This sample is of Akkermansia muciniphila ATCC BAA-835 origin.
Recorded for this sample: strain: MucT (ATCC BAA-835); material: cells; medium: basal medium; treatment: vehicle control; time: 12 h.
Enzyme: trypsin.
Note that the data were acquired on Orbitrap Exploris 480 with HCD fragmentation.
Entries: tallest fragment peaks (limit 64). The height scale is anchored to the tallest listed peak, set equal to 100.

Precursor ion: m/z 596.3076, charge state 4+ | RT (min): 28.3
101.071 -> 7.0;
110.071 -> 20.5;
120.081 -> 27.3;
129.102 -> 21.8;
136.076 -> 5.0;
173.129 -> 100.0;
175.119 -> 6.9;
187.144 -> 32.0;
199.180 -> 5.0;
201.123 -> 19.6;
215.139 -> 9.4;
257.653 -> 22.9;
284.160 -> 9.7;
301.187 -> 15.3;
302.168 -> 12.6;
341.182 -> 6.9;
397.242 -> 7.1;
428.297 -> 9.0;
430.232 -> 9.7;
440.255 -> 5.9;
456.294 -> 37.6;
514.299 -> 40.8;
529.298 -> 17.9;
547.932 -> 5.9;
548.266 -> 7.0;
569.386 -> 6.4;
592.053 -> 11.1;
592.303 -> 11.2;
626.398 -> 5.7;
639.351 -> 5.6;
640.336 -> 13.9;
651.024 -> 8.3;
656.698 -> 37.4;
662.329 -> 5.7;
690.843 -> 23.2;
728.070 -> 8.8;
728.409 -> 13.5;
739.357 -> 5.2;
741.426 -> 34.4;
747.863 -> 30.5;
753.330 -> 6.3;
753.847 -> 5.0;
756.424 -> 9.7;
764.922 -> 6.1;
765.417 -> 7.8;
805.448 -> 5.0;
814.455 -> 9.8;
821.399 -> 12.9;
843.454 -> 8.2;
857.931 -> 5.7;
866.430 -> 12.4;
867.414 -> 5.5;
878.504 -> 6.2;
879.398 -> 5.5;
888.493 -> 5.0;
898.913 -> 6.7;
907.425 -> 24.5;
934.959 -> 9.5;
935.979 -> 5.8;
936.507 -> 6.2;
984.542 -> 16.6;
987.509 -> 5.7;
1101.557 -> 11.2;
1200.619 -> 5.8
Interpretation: RVSLIGDFNGWNRESHPLER, 0.99
Monoisotopic mass: 2381.1989 Da; Bonds covered: 10 of 19; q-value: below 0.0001; From protein: 1,4-alpha-glucan branching enzyme (Amuc_1751, B2UML3); Residues: 76-95; Taxon: Akkermansia muciniphila; Neutral mass: 2381.201 Da; Residues the ladder does not order: R1-L4, W11-S15, P17-E19
Peak annotations:
  110.071 H immonium
  120.081 b2-NH3(2+)
  175.119 y1
  257.653 y4(2+)
  428.297 a4
  456.294 b4
  514.299 y4
  547.932 y13(3+)
  548.266 y13(3+) isotope
  592.053 p-NH3(4+)
  592.303 p-NH3(4+) isotope
  626.398 b6
  662.329 y10(2+)
  690.843 y11(2+)
  739.357 y12-NH3(2+)
  741.426 b7
  747.863 y12(2+)
  821.399 y13(2+)
  866.430 b15(2+)
  888.493 b8
  898.913 y15-NH3(2+)
  907.425 y15(2+)
  934.959 b16(2+)
Looks chimeric with: SITLPDKVTVKVNGSSVQVEGPK (4+, m/z 596.34): b2 201.123, y3 301.187, y4 430.232, y5 529.298, y7 756.424, y8 843.454, y10 987.509, y11 1101.557, y12 1200.619